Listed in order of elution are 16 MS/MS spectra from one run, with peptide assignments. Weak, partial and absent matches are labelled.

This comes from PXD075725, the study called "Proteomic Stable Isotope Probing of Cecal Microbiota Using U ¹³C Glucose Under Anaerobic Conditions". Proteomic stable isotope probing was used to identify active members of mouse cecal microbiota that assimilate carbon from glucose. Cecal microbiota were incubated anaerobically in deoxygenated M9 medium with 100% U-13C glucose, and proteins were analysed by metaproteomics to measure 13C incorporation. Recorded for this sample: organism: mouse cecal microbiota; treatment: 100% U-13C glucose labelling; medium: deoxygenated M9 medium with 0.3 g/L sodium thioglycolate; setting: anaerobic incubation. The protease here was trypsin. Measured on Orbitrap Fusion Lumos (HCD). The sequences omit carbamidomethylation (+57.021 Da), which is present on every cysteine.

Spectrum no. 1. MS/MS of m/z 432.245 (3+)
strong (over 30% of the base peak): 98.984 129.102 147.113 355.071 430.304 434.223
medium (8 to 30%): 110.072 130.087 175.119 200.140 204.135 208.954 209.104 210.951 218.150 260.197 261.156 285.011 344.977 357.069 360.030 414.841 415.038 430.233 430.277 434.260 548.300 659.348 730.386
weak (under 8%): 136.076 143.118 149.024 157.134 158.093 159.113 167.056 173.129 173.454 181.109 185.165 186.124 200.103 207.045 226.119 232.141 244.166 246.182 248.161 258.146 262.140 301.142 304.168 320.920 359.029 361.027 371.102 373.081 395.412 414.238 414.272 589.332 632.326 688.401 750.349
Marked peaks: [(147.11, "y1 +K"), (589.33, "y6"), (688.40, "y7 +V"), (548.30, "y11++"), (200.14, "b2 +AK"), (304.17, "b6++"), (129.10, "y1-H2O"), (130.09, "y1-NH3"), (110.07, "Imm-H")]
Peptide call: AKAQAHVDAGAKK, 90%
Formula: C55H95N19O17; Calculated mass: 1293.7153 Da; Share of listed intensity explained: 28%; Bond coverage: 4 of 12; Neutral mass: 1293.713 Da

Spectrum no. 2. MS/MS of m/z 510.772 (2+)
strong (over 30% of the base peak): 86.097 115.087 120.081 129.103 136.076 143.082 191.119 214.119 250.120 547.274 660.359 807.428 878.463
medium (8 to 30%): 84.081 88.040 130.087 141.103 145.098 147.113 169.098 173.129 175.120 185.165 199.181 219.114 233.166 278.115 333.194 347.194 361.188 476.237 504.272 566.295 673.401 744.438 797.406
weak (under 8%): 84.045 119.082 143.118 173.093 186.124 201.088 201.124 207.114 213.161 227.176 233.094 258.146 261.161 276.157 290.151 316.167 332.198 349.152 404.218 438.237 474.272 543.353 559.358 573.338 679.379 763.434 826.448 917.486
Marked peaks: [(147.11, "y1 +K"), (276.16, "y2 +E"), (347.19, "y3 +A"), (476.24, "y4 +E"), (547.27, "y5 +A"), (660.36, "y6 +I"), (807.43, "y7 +F"), (404.22, "y7++"), (878.46, "y8 +A"), (143.08, "b2 +AA"), (214.12, "b3 +A"), (361.19, "b4 +F"), (474.27, "b5 +I"), (129.10, "y1-H2O"), (130.09, "y1-NH3"), (258.15, "y2-H2O"), (115.09, "a2"), (186.12, "a3"), (333.19, "a4"), (173.09, "int(AE-CO)"), (191.12, "int(AF-CO)"), (201.09, "int(AE)"), (219.11, "int(AF)"), (233.17, "int(FI-CO)"), (261.16, "int(FI)"), (290.15, "int(AAF)"), (332.20, "int(AFI)"), (84.05, "Imm-E-H2O"), (84.08, "Imm-K-NH3"), (86.10, "Imm-L/I"), (120.08, "Imm-F")]
Peptide call: AAAFIAEAEK, 99%
Formula: C46H73N11O15; Calculated mass: 1019.5288 Da; Share of listed intensity explained: 69%; Bond coverage: 8 of 9; Neutral mass: 1019.529 Da
Looks chimeric with: NYANGTLLR, 2+, precursor 511.27. Ions: y1 175.12, b2 278.12, b3 349.15, y5 559.36, y6 673.40, y7 744.44

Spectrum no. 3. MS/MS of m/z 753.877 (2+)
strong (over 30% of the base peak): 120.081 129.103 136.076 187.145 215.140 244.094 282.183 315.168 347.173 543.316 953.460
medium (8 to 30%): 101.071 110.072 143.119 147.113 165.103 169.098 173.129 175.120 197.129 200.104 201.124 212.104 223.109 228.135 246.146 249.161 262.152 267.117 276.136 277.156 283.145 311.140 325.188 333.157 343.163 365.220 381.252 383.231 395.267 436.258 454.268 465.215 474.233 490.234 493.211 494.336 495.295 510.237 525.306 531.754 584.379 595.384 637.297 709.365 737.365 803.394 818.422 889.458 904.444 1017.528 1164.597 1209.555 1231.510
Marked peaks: [(147.11, "y1 +K"), (525.31, "y4 +SYK"), (803.39, "y6 +YD"), (904.44, "y7 +T"), (1017.53, "y8 +L"), (1164.60, "y9 +F"), (244.09, "b3 +AGD"), (343.16, "b4 +V"), (490.23, "b5 +F"), (129.10, "y1-H2O"), (101.07, "a2"), (315.17, "a4"), (120.08, "Imm-F"), (136.08, "Imm-Y")]
Peptide call: AGDVFLTYDSYKK, 99%
Formula: C70H103N15O22; Calculated mass: 1505.7402 Da; Share of listed intensity explained: 29%; Bond coverage: 7 of 12; Neutral mass: 1505.739 Da

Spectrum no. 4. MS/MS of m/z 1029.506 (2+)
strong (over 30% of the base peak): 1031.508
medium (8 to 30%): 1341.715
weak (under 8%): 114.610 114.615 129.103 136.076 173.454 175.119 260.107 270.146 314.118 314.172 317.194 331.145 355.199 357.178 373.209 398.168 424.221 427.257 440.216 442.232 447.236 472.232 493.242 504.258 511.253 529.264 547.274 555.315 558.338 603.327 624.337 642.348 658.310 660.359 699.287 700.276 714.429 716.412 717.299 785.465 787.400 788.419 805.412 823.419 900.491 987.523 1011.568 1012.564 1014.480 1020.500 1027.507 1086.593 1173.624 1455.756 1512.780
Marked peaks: [(175.12, "y1 +R"), (317.19, "y3 +AA"), (558.34, "y6 +GAL"), (714.43, "y8 +GV"), (785.47, "y9 +A"), (900.49, "y10 +D"), (987.52, "y11 +S"), (1086.59, "y12 +V"), (1173.62, "y13 +S"), (1341.72, "y15 +PA"), (1455.76, "y16 +N"), (1512.78, "y17 +G"), (260.11, "b2 +QM"), (331.15, "b3 +A"), (717.30, "b7"), (314.12, "b3-NH3"), (699.29, "b7-H2O"), (700.28, "b7-NH3"), (1020.50, "p-H2O++"), (355.20, "int(PASV)"), (442.23, "int(PASVS)")]
Peptide call: QMASQGNPASVSDAGVGALAAR, 99%
Formula: C83H140N28O31S; Calculated mass: 2056.9960 Da; Share of listed intensity explained: 24%; Bond coverage: 14 of 21; Neutral mass: 2056.997 Da

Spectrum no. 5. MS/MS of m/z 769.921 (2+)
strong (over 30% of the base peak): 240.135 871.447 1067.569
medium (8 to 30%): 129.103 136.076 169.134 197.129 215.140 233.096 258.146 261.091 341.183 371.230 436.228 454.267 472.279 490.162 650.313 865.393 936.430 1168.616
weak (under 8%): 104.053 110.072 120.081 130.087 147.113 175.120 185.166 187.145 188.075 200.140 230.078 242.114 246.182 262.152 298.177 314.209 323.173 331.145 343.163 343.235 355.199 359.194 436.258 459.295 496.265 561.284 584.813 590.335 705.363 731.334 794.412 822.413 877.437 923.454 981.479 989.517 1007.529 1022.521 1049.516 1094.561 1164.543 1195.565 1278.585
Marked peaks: [(175.12, "y1 +R"), (561.28, "y5"), (871.45, "y9"), (436.23, "y9++"), (1067.57, "y11 +PV"), (1168.62, "y12 +T"), (584.81, "y12++"), (258.15, "b3 +ASV"), (371.23, "b4 +I"), (472.28, "b5 +T"), (240.14, "b3-H2O"), (454.27, "b5-H2O"), (343.24, "a4"), (169.13, "int(PV-CO)"), (187.15, "int(IT-CO)"), (197.13, "int(PV)"), (215.14, "int(IT)"), (233.10, "int(MT)"), (298.18, "int(TPV)"), (314.21, "int(VIT)"), (104.05, "Imm-M")]
Peptide call: ASVITPVPGGVGPMTR, 90%
Formula: C67H115N19O20S; Calculated mass: 1537.8286 Da; Share of listed intensity explained: 57%; Bond coverage: 6 of 15; Neutral mass: 1537.827 Da

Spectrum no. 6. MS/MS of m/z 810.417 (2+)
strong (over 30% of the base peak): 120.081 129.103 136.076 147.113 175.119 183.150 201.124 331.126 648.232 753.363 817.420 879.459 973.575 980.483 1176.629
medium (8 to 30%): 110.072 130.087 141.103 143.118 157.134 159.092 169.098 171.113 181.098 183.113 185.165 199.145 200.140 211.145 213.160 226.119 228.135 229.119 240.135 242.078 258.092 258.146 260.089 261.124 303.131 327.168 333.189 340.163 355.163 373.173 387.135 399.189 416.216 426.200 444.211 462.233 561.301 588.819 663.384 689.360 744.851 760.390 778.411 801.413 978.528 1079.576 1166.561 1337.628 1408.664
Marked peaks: [(147.11, "y1 +K"), (663.38, "y6"), (778.41, "y7 +D"), (879.46, "y8 +T"), (978.53, "y9 +V"), (1079.58, "y10 +T"), (1176.63, "y11 +P"), (588.82, "y11++"), (171.11, "b2 +LG"), (258.15, "b3 +S"), (373.17, "b4 +D"), (444.21, "b5 +A"), (129.10, "y1-H2O"), (130.09, "y1-NH3"), (240.14, "b3-H2O"), (355.16, "b4-H2O"), (426.20, "b5-H2O"), (143.12, "a2"), (416.22, "a5"), (801.41, "p-H2O++"), (242.08, "int(GSD-H2O)"), (260.09, "int(GSD)"), (331.13, "int(GSDA)"), (120.08, "Imm-F")]
Peptide call: LGSDAPTVTDAAQFVK, 99%
Formula: C71H114N18O25; Calculated mass: 1618.8203 Da; Share of listed intensity explained: 39%; Bond coverage: 10 of 15; Neutral mass: 1618.819 Da
Looks chimeric with: LPAGNWYQQVEASR, 2+, precursor 809.90. Ions: y1 175.12, b2 211.15, y3 333.19, y4 462.23, y5 561.30, y6 689.36, y7 817.42, y8 980.48, y9 1166.56, y11 1337.63, y12 1408.66

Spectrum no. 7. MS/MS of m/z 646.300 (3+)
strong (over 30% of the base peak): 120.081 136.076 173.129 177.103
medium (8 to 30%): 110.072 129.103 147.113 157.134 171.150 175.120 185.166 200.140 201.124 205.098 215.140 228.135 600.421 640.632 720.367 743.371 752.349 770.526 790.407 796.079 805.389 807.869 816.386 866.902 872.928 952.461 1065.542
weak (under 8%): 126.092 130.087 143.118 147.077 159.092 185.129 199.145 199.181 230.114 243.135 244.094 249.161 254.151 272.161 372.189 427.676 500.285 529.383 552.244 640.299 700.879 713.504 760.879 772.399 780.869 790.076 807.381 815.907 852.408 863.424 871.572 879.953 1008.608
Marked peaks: [(147.11, "y1 +K"), (805.39, "y7"), (952.46, "y8 +F"), (1065.54, "y9 +I"), (752.35, "y13++"), (816.39, "y14++ +Q"), (866.90, "y15++ +T"), (205.10, "b2 +GF"), (129.10, "y1-H2O"), (130.09, "y1-NH3"), (807.38, "y14-H2O++"), (807.87, "y14-NH3++"), (427.68, "b8-H2O++"), (177.10, "a2"), (640.30, "p-H2O+++"), (640.63, "p-NH3+++"), (110.07, "Imm-H"), (120.08, "Imm-F")]
Peptide call: GFTQDDAHIFCAADQIK, 90%
Formula: C84H125N23O28S; Calculated mass: 1935.8785 Da; Share of listed intensity explained: 34%; Bond coverage: 7 of 16; Neutral mass: 1935.878 Da

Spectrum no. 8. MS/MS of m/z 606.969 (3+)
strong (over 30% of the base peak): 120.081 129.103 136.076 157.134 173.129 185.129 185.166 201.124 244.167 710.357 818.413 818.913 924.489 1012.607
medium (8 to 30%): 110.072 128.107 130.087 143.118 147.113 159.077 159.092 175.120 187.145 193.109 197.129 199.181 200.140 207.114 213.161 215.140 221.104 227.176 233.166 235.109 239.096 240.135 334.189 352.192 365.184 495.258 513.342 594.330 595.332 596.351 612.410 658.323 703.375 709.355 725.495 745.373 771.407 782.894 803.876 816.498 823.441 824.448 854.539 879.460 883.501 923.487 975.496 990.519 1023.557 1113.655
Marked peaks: [(147.11, "y1 +K"), (824.45, "y7"), (803.88, "y14++"), (213.16, "b2 +IV"), (129.10, "y1-H2O"), (130.09, "y1-NH3"), (658.32, "b6-H2O"), (185.17, "a2"), (120.08, "Imm-F"), (136.08, "Imm-Y")]
Peptide call: IVNSFDGDFSYDALKK, 60%
Neutral mass: 1817.885 Da
Looks chimeric with: VTGTEIVGLVPK, 2+, precursor 606.86. Ions: b2 201.12, y2 244.17, y5 513.34, y6 612.41, y7 725.50, y8 854.54, y10 1012.61, y11 1113.66

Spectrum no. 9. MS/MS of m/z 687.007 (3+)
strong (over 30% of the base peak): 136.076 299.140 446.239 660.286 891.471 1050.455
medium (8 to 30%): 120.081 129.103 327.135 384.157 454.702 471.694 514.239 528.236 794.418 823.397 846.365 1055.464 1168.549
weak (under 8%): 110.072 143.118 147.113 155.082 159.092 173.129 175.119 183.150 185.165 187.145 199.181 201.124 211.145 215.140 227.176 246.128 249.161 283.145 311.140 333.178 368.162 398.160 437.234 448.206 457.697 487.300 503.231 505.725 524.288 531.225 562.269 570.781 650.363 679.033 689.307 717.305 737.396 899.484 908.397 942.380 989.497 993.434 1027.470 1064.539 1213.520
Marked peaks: [(175.12, "y1 +R"), (487.30, "y4 +AQI"), (650.36, "y5 +Y"), (737.40, "y6 +S"), (794.42, "y7 +G"), (891.47, "y8 +P"), (446.24, "y8++"), (211.15, "b2 +LP"), (908.40, "b8"), (454.70, "b8++"), (1055.46, "b9 +F"), (528.24, "b9++"), (1168.55, "b10 +I"), (437.23, "y8-H2O++"), (823.40, "y14-NH3++"), (183.15, "a2"), (1027.47, "a9"), (155.08, "int(PG)"), (110.07, "Imm-H"), (120.08, "Imm-F"), (136.08, "Imm-Y")]
Peptide call: LPEGEHMNFIPGSYAQIR, 99%
Formula: C92H139N25O27S; Calculated mass: 2057.9993 Da; Share of listed intensity explained: 48%; Bond coverage: 9 of 17; Neutral mass: 2057.999 Da

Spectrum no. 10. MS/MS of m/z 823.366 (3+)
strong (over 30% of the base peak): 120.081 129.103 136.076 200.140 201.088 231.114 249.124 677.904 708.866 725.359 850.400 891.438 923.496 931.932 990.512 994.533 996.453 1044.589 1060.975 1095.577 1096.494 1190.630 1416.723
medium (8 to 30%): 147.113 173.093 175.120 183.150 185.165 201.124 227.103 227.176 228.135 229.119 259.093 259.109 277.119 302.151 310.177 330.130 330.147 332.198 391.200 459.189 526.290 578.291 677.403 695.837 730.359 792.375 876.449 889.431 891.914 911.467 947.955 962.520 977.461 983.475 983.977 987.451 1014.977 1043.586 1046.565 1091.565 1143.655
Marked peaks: [(147.11, "y1 +K"), (310.18, "y2 +Y"), (962.52, "y8"), (1091.57, "y9 +E"), (1190.63, "y10 +V"), (850.40, "y14++"), (931.93, "y15++ +Y"), (996.45, "y16++ +E"), (1060.98, "y17++ +E"), (1096.49, "y18++ +A"), (277.12, "b2 +EF"), (129.10, "y1-H2O"), (987.45, "y16-H2O++"), (259.11, "b2-H2O"), (330.15, "b3-H2O"), (459.19, "b4-H2O"), (249.12, "a2"), (330.13, "int(AEE)"), (120.08, "Imm-F"), (136.08, "Imm-Y")]
Peptide call: EFAEEYGCEYVEGGRPWVYK, 99%
Formula: C113H154N26O35S; Calculated mass: 2467.0791 Da; Share of listed intensity explained: 38%; Bond coverage: 10 of 19; Neutral mass: 2467.076 Da
Looks chimeric with: NLPESLVVTSVDDAGK, 2+, precursor 822.43. Ions: b2 228.14, y8 792.38, y9 891.44, y10 990.51, y14 1416.72

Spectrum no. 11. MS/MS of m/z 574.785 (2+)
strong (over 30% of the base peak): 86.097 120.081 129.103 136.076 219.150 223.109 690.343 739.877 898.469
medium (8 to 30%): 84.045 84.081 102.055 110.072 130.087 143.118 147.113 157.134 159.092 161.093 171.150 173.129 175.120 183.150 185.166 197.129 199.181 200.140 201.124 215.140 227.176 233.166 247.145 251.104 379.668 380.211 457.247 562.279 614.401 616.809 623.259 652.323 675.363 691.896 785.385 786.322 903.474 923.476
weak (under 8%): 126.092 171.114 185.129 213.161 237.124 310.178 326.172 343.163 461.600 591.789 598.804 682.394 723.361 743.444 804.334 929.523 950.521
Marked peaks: [(147.11, "y1 +K"), (682.39, "y6"), (129.10, "y1-H2O"), (130.09, "y1-NH3"), (161.09, "a2"), (84.08, "Imm-K-NH3"), (120.08, "Imm-F"), (136.08, "Imm-Y")]
Peptide call: TSDYVAAFFK, 60%
Neutral mass: 1147.555 Da

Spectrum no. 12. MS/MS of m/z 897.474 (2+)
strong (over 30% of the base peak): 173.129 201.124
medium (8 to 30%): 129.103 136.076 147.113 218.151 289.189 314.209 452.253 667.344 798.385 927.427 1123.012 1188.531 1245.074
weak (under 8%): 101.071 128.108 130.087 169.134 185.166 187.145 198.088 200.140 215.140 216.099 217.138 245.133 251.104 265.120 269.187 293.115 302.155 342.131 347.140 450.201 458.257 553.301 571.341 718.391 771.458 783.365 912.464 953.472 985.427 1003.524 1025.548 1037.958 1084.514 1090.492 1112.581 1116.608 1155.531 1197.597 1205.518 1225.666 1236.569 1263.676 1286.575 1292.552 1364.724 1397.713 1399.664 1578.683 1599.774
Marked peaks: [(147.11, "y1 +K"), (718.39, "y5"), (1003.52, "y8 +GLD"), (1116.61, "y9 +L"), (1263.68, "y10 +F"), (1364.72, "y11 +T"), (215.14, "b2 +TL"), (129.10, "y1-H2O"), (130.09, "y1-NH3"), (187.15, "a2"), (101.07, "Imm-Q")]
Peptide call: TLGSATFLGLDWEQKK, 90%
Formula: C82H128N20O25; Calculated mass: 1792.9359 Da; Share of listed intensity explained: 11%; Bond coverage: 7 of 15; Neutral mass: 1792.933 Da

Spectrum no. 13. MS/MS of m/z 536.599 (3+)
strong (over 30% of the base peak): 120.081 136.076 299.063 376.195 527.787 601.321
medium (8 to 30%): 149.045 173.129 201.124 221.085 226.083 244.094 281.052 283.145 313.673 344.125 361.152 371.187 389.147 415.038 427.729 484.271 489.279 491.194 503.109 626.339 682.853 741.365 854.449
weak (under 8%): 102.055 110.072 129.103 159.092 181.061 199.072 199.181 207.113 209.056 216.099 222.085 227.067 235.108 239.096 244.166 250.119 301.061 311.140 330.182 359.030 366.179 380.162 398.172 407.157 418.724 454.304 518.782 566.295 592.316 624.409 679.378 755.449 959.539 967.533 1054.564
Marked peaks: [(376.20, "y4"), (489.28, "y5 +L"), (626.34, "y6 +H"), (313.67, "y6++"), (741.37, "y7 +D"), (371.19, "y7++"), (854.45, "y8 +L"), (427.73, "y8++"), (967.53, "y9 +L"), (484.27, "y9++"), (1054.56, "y10 +S"), (527.79, "y10++"), (601.32, "y11++ +F"), (682.85, "y12++ +Y"), (244.09, "b2 +EN"), (407.16, "b3 +Y"), (418.72, "y8-H2O++"), (518.78, "y10-H2O++"), (592.32, "y11-H2O++"), (226.08, "b2-H2O"), (227.07, "b2-NH3"), (389.15, "b3-H2O"), (102.06, "a1"), (216.10, "a2"), (173.13, "int(SL-CO)"), (201.12, "int(SL)"), (207.11, "int(FS-CO)"), (235.11, "int(FS)"), (283.15, "int(YF-CO)"), (311.14, "int(YF)"), (366.18, "int(LDH)"), (380.16, "int(YFS-H2O)"), (398.17, "int(YFS)"), (110.07, "Imm-H"), (120.08, "Imm-F"), (136.08, "Imm-Y")]
Peptide call: ENYFSLLDHLGSGR, 99%
Formula: C71H106N20O23; Calculated mass: 1606.7740 Da; Share of listed intensity explained: 74%; Bond coverage: 9 of 13; Neutral mass: 1606.775 Da

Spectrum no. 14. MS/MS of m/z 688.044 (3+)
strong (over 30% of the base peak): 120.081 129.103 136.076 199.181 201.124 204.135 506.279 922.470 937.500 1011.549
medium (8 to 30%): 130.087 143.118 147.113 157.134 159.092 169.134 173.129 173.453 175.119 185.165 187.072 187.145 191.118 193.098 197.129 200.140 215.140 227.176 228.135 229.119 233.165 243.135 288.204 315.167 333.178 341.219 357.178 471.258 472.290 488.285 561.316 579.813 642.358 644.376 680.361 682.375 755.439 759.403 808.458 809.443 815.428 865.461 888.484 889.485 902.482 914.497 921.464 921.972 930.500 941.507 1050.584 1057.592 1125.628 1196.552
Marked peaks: [(147.11, "y1 +K"), (204.14, "y2 +G"), (333.18, "y3 +E"), (680.36, "y6 +YAI"), (808.46, "y7 +K"), (937.50, "y8 +E"), (1050.58, "y9 +I"), (561.32, "y10++ +A"), (642.36, "b6"), (755.44, "b7 +L"), (941.51, "b9 +GE"), (471.26, "b9++"), (1125.63, "b11 +AI"), (129.10, "y1-H2O"), (130.09, "y1-NH3"), (315.17, "y3-H2O"), (809.44, "y15-NH3++"), (120.08, "b2-NH3++"), (682.38, "p-NH3+++"), (136.08, "Imm-Y")]
Peptide call: RVDGLTLGEAIEKYAIEGK, 99%
Formula: C91H152N24O30; Calculated mass: 2061.1106 Da; Share of listed intensity explained: 37%; Bond coverage: 10 of 18; Neutral mass: 2061.110 Da

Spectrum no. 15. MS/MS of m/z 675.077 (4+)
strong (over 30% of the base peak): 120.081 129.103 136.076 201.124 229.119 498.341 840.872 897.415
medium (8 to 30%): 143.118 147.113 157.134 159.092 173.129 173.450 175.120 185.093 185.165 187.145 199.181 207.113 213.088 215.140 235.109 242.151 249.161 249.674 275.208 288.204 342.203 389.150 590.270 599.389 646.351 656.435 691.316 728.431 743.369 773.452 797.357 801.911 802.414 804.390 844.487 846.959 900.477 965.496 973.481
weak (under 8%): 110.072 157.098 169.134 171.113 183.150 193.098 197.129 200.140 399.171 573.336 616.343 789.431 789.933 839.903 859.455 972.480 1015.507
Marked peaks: [(175.12, "y1 +R"), (590.27, "y4 +DYH"), (691.32, "y5 +T"), (797.36, "b7"), (399.17, "b7++"), (839.90, "b14++"), (110.07, "Imm-H"), (120.08, "Imm-F"), (136.08, "Imm-Y"), (159.09, "Imm-W")]
Peptide call: YKDDFAGGIWIHQFLNTTDYHR, 60%
Neutral mass: 2696.279 Da

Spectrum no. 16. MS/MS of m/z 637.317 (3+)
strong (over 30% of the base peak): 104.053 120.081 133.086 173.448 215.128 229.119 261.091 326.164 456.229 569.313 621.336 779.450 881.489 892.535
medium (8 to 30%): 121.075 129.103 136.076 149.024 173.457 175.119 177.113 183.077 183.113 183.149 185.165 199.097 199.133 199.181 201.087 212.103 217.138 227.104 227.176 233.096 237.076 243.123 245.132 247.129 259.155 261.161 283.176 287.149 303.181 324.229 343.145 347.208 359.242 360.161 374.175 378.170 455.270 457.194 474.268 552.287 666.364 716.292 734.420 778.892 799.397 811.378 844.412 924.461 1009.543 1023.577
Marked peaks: [(175.12, "y1 +R"), (359.24, "y3 +AI"), (474.27, "y4 +D"), (621.34, "y5 +F"), (734.42, "y6 +I"), (881.49, "y7 +F"), (1009.54, "y8 +Q"), (201.09, "b2 +EA"), (183.08, "b2-H2O"), (104.05, "Imm-M"), (120.08, "Imm-F")]
Peptide call: EAIPEETMQFIFDAIR, 99%
Formula: C86H132N20O27S; Calculated mass: 1908.9292 Da; Share of listed intensity explained: 16%; Bond coverage: 8 of 15; Neutral mass: 1908.929 Da